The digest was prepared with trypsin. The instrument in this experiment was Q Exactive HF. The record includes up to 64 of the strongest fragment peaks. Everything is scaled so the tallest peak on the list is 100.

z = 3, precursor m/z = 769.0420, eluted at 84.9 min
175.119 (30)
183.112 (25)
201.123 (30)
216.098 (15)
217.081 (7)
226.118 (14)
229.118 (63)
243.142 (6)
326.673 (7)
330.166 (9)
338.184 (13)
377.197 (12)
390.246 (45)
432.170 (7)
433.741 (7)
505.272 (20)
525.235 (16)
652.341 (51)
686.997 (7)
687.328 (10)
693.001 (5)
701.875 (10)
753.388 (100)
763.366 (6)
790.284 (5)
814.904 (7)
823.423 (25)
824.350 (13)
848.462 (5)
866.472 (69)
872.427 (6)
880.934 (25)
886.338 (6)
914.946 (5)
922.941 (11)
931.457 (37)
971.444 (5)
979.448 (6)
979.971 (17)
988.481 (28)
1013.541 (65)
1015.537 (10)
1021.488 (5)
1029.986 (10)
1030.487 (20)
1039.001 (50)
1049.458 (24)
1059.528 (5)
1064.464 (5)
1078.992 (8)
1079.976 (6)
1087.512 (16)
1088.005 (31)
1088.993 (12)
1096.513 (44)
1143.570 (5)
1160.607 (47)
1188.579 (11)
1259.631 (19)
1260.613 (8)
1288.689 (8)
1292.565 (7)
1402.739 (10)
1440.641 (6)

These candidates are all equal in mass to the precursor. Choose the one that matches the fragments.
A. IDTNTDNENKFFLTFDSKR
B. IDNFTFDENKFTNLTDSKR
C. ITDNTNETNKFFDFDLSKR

Selected: A, IDTNTDNENKFFLTFDSKR. Tally of matched b and y ions: 22 for A, 6 for B and 7 for C.

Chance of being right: 99%
Peak labels: y1 (175.119) | a2 (201.123) | int(TN) (216.098) | int(DT) (217.081) | b2 (229.118) | int(NK) (243.142) | y5 2+ (326.673) | b3 (330.166) | y6 2+ (377.197) | y3 (390.246) | int(DTNT) (432.170) | y7 2+ (433.741) | y4 (505.272) | y5 (652.341) | y17 3+ (693.001) | y11 2+ (701.875) | y6 (753.388) | precursor-NH3 3+ (763.366) | y13-NH3 2+ (814.904) | y13 2+ (823.423) | y7-H2O (848.462) | y7 (866.472) | y14-NH3 2+ (872.427) | y14 2+ (880.934) | b8-NH3 (886.338) | y15-NH3 2+ (922.941) | y15 2+ (931.457) | y16-NH3 2+ (979.971) | y16 2+ (988.481) | y8 (1013.541) | y17-H2O 2+ (1029.986) | y17-NH3 2+ (1030.487) | y17 2+ (1039.001) | y18-H2O 2+ (1087.512) | y18-NH3 2+ (1088.005) | y18 2+ (1096.513) | y9-NH3 (1143.570) | y9 (1160.607) | b11 (1292.565) | y11 (1402.739)